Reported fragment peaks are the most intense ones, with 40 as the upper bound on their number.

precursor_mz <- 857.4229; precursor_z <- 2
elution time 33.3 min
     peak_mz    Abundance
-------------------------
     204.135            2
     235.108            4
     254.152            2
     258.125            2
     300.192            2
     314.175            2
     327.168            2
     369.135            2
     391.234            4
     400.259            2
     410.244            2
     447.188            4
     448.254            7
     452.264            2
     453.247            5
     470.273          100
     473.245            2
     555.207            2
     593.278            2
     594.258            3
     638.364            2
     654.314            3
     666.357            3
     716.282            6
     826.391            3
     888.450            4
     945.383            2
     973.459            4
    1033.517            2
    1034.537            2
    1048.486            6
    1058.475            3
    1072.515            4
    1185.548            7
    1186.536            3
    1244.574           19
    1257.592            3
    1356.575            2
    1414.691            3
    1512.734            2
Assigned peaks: [(470.273, "y4"), (888.450, "y8"), (1048.486, "y9"), (1185.548, "y10"), (593.278, "y10^2"), (300.192, "b3"), (666.357, "b7"), (826.391, "b8"), (973.459, "b9"), (1072.515, "b10"), (1244.574, "b12"), (452.264, "y4-H2O"), (453.247, "y4-NH3"), (638.364, "a7"), (369.135, "AHC[Carbamidomethyl] internal")]
Match: SVLSAAHC[Carbamidomethyl]FVGDPPTR
ID confidence: fairly high
Modified residues: carbamidomethylation on C8 | Elemental formula: C74H116N22O23S | Calculated monoisotopic mass: 1712.8304 Da | Error: +0.5 ppm | Intensity explained: 70% | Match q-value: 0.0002 | Protein: trypsin (LOC113518465, A0A6J1WTL2) | Protein positions: 63-78 | Species: Galleria mellonella | Precursor neutral mass: 1712.831 Da

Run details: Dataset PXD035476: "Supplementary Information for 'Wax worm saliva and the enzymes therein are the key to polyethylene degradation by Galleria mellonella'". The origin of the sample is Galleria mellonella. Saliva diluted in Tris-Cl/NaCl/DTT/glycerol buffer; tryptic peptides separated on Easy-nLC 1000 with PepMap C18 (15 cm), 60 min gradient; Q Exactive HF, data-dependent top-15 HCD, positive mode; Sequest/Proteome Discoverer search. Digestion protease: trypsin. Spectra were acquired on Q Exactive HF.